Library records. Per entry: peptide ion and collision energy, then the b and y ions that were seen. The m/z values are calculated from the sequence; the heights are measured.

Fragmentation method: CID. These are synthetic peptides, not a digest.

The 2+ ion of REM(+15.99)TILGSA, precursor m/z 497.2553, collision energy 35
177.087;46 y2
234.108;129 y3
267.621;1 b4^2
286.151;4 b2
324.163;7 b5^2
347.193;221 y4
380.705;30 b6^2
409.215;53 b7^2
433.186;19 b3
452.731;1000 b8^2
460.277;15 y5
534.234;14 b4
561.324;12 y6
647.318;326 b5
708.360;4 y7
760.402;360 b6
817.424;116 b7
837.402;1 y8
904.456;18 b8

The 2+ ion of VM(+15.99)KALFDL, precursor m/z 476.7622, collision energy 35
247.111;317 b2
247.129;317 y2
280.167;3 b5^2
353.701;23 b6^2
353.710;23 y6^2
375.206;51 b3
394.197;130 y3
411.215;1000 b7^2
427.228;51 y7^2
446.243;60 b4
507.281;29 y4
559.327;199 b5
578.318;42 y5
706.396;721 b6
706.413;721 y6
821.423;152 b7
853.449;151 y7

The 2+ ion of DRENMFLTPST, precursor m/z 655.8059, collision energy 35
207.098;10 y2
272.135;4 b2
304.150;475 y3
397.169;1 b6^2
401.178;6 b3
405.198;324 y4
453.711;2 b7^2
504.234;23 b8^2
515.221;13 b4
518.282;34 y5
552.761;20 b9^2
596.277;83 b10^2
598.292;16 y10^2
646.261;195 b5
665.350;52 y6
793.330;80 b6
796.391;10 y7
906.414;485 b7
910.434;3 y8
1007.461;1000 b8
1039.476;4 y9
1104.514;1 b9
1191.546;5 b10
1195.578;1 y10

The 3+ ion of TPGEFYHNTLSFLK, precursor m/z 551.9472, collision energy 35
199.108;70 b2
204.136;1 y3^2
256.129;12 b3
260.197;18 y2
304.194;2 y5^2
354.718;2 y6^2
385.172;37 b4
407.265;24 y3
411.740;7 y7^2
480.269;91 y8^2
494.297;81 y4
524.230;135 b9^2
561.801;34 y9^2
580.772;20 b10^2
607.381;102 y5
624.288;15 b11^2
635.335;150 y10^2
695.304;46 b6
697.822;20 b12^2
699.856;65 y11^2
708.429;127 y6
728.367;1000 y12^2
754.364;34 b13^2
776.893;496 y13^2
822.472;186 y7
832.362;18 b7
946.405;4 b8
959.531;27 y8
1047.453;2 b9
1122.594;6 y9
1160.537;3 b10
1247.569;3 b11
1269.663;2 y10
1394.638;3 b12

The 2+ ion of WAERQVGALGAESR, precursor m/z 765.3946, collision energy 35
258.124;41 b2
262.151;594 y2
352.190;33 y7^2
387.166;80 b3
391.194;36 y3
414.212;21 b7^2
430.235;24 y9^2
462.231;35 y4
494.265;24 y10^2
506.272;50 b9^2
519.252;213 y5
543.267;223 b4
570.301;37 b11^2
572.315;867 y11^2
632.336;197 y6
636.836;90 y12^2
671.326;135 b5
672.355;109 y13^2
678.339;48 b13^2
703.373;151 y7
760.395;280 y8
770.394;38 b6
827.416;107 b7
859.463;260 y9
898.453;118 b8
987.522;437 y10
1011.537;256 b9
1068.558;77 b10
1139.596;149 b11
1143.623;12 y11
1268.638;1000 b12
1272.666;6 y12
1343.703;1 y13
1355.670;123 b13

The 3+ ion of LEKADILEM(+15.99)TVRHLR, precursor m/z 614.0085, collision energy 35
175.119;11 y1
186.118;5 b3^2
213.135;10 y3^2
243.134;88 b2
288.203;34 y2
291.185;1 y4^2
371.229;45 b3
391.243;28 y6^2
392.234;65 b7^2
425.262;41 y3
442.266;85 b4
464.761;50 y7^2
529.282;396 y8^2
530.273;89 b9^2
557.293;142 b5
580.797;40 b10^2
581.363;40 y4
585.824;137 y9^2
630.331;28 b11^2
642.366;227 y10^2
670.377;49 b6
680.431;15 y5
699.880;437 y11^2
708.382;22 b12^2
735.398;977 y12^2
776.911;31 b13^2
781.479;21 y6
783.461;29 b7
799.446;1000 y13^2
833.453;46 b14^2
863.967;141 y14^2
912.504;36 b8
928.515;19 y7
1057.557;9 y8
1059.539;9 b9
1259.655;1 b11
1415.756;2 b12

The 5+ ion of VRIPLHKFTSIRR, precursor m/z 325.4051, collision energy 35
111.078;1 y2^3
128.592;4 b2^2
166.114;3 y2^2
175.119;17 y1
185.134;29 b3^2
211.466;12 y5^3
222.656;2 y3^2
233.660;45 b4^2
239.490;125 b6^3
256.177;175 b2
260.489;16 y6^3
266.172;18 y4^2
282.189;6 b7^3
290.202;34 b5^2
316.696;51 y5^2
331.212;5 b8^3
331.220;5 y2
348.874;462 y8^3
364.894;4 b9^3
369.261;132 b3
386.568;6 y9^3
390.230;102 y6^2
393.905;2 b10^3
418.919;1000 y10^3
422.779;17 b7^2
431.599;6 b11^3
444.304;3 y3
454.277;76 y7^2
456.614;23 y11^3
466.314;34 b4
483.633;1 b12^3
496.314;3 b8^2
508.648;2 y12^3
522.807;62 y8^2
531.336;1 y4
579.349;21 y9^2
579.398;21 b5
590.353;1 b10^2
627.875;1 y10^2
632.384;1 y5
716.457;1 b6
762.468;1 y12^2
779.452;1 y6

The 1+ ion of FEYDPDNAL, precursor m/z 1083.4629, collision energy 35
317.182;2 y3
440.182;2 b3
529.262;466 y5
555.209;24 b4
644.289;151 y6
652.261;17 b5
767.288;37 b6
807.352;119 y7
881.331;222 b7
936.395;25 y8
952.368;1000 b8

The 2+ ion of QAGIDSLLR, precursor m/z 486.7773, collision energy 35
175.119;151 y1
200.103;40 b2
257.124;15 b3
288.203;244 y2
302.177;4 y5^2
358.719;18 y6^2
370.208;42 b4
387.229;53 y7^2
401.287;153 y3
572.267;8 b6
603.346;1000 y5
685.352;9 b7
716.430;30 y6
773.452;187 y7
798.436;28 b8
844.489;22 y8

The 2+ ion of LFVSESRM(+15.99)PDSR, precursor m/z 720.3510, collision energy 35
261.160;147 b2
262.151;846 y2
360.228;53 b3
377.178;266 y3
389.187;91 y6^2
410.222;28 b7^2
432.703;68 y7^2
447.260;39 b4
474.231;68 y4
497.225;77 y8^2
532.266;100 b9^2
540.741;66 y9^2
576.303;114 b5
589.779;233 b10^2
590.275;74 y10^2
621.266;175 y5
633.295;151 b11^2
663.335;130 b6
663.809;130 y11^2
777.367;114 y6
819.436;80 b7
864.399;111 y7
966.471;71 b8
993.442;99 y8
1063.524;205 b9
1080.474;38 y9
1178.551;1000 b10
1179.542;450 y10
1265.583;154 b11